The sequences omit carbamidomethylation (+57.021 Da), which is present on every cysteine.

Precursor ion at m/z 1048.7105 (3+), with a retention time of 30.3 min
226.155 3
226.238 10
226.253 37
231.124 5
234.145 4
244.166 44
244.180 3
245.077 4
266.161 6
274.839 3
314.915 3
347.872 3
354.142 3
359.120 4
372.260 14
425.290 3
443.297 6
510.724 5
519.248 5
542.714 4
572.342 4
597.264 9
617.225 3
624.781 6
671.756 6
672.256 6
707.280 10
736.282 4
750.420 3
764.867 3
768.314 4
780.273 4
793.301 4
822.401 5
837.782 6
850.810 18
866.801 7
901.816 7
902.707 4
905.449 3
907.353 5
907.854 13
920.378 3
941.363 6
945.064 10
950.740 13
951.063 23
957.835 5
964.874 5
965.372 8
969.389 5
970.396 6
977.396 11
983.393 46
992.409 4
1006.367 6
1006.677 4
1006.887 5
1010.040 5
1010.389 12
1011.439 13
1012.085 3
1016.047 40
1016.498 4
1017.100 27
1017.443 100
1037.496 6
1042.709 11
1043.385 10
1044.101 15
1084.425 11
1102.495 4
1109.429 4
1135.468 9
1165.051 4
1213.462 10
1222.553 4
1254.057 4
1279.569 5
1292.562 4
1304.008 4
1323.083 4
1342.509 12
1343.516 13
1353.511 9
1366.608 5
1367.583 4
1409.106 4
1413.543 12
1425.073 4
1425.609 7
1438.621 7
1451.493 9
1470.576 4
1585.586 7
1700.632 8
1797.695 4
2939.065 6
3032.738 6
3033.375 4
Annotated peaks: 244.166: y(2), 1016.047: parent-H3PO4 3+, 850.810: b(15) 2+, 372.260: y(3), 1343.516: b(11) M+1, 1413.543: b(12), 1342.509: b(11), 1084.425: b(9), 1042.709: parent-H2O 3+, 1213.462: b(10), 707.280: b(12) 2+, 597.264: b(5), 965.372: b(17) 2+ M+1, 1700.632: b(15), 901.816: y(15) 2+, 1585.586: b(14), 266.161: b(2), 672.256: b(11) 2+ M+1, 443.297: y(4), 671.756: b(11) 2+, 837.782: y(13) 2+, 907.353: b(16) 2+, 964.874: b(17) 2+, 957.835: y(16)-NH3 2+, 969.389: b(8), 780.273: y(12) 2+, 793.301: b(14) 2+, 1470.576: b(13), 572.342: y(5), 359.120: internal DDQ, 542.714: b(9) 2+, 226.155: y(2)-H2O, 617.225: y(10)-H3PO4 2+, 425.290: y(4)-H2O, 354.142: internal HTD
Best candidate: KHTDDQDEDEEAGDDIDT[+79.9663]S[+79.9663]S[+79.9663]EEAKPK
P(correct): 98%
Share of listed intensity explained: 35%; Neutral mass: 3143.110 Da; Residues the ladder does not order: K1-H2, T3-D5, Q6-E8, T18-E21, P25-K26

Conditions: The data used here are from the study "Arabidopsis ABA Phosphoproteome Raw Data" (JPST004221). The material is from Arabidopsis thaliana. Sample conditions: strain: Col-0; genotype: wild type; material: root; treatment: abscisic acid (ABA); dose: 50 µM; time: 0 min; extract: phosphopeptide enrichment (HAMMOC). Enzymatic digestion was performed using trypsin. Which instrument and fragmentation? Q Exactive and HCD.